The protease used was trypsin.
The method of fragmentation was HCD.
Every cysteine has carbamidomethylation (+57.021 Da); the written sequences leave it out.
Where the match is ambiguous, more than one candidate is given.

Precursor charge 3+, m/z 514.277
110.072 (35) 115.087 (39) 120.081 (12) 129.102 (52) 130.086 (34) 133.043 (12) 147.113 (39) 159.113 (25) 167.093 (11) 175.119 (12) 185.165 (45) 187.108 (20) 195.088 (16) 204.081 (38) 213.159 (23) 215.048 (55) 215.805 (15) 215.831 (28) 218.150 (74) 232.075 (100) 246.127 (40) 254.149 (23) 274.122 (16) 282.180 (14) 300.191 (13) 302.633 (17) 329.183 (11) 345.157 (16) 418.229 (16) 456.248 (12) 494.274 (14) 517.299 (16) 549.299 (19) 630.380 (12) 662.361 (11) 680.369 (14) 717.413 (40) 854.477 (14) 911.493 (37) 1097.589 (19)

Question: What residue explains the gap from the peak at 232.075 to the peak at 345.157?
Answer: Gap 113.082: leucine or isoleucine (L/I), residue mass 113.084.

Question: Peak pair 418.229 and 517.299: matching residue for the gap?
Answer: Spacing 99.070 -> valine (V), residue mass 99.068.

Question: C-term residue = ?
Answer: K, lysine.

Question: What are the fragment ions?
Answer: 147.113 y1 +K, 218.150 y2 +A, 418.229 y4 +AE, 517.299 y5 +V, 630.380 y6 +I, 717.413 y7 +S, 854.477 y8 +H, 911.493 y9 +G, 456.248 y9 2+, 1097.589 y11 +SV, 549.299 y11 2+, 232.075 b2 +AC, 345.157 b3 +L, 129.102 y1-H2O, 130.086 y1-NH3, 329.183 y3-H2O, 204.081 a2, 159.113 int(VS-CO), 167.093 int(GH-CO), 185.165 int(LV-CO), 187.108 int(VS), 195.088 int(GH), 213.159 int(LV), 246.127 int(CL-CO), 274.122 int(CL), 282.180 int(LVS-H2O), 300.191 int(LVS), 110.072 imm H, 133.043 imm C(cam)

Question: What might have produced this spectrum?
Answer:
1. ACLVSVGHSIVAEAK 0.99

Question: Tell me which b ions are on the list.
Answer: b2 and b3.

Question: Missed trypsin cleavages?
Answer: Missed sites: 0.